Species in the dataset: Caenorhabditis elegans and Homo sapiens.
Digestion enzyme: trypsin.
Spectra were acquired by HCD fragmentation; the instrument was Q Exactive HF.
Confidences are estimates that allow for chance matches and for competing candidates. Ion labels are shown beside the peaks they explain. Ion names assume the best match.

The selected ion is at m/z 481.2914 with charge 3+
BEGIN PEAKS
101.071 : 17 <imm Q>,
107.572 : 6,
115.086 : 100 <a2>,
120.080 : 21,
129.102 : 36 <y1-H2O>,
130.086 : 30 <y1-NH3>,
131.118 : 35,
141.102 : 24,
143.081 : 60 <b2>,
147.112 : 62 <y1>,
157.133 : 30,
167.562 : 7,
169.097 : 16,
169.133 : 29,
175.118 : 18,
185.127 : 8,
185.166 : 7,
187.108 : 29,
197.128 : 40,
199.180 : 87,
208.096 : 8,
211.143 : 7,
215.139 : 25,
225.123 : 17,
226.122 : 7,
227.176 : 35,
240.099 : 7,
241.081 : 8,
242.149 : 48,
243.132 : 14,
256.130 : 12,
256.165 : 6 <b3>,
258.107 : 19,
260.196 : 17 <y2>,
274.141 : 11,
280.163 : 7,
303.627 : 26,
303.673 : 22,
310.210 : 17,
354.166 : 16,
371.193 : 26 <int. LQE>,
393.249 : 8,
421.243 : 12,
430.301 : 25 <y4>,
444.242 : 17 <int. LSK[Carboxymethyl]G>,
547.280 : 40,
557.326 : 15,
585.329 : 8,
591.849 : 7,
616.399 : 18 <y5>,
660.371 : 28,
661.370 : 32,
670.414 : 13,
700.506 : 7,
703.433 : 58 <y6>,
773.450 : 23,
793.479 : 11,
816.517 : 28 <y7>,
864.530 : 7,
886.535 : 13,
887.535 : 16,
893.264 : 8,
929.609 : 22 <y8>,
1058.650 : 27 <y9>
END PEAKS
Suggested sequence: AALQELLSK[Carboxymethyl]GLIK [75%]
Measured neutral mass: 1440.852 Da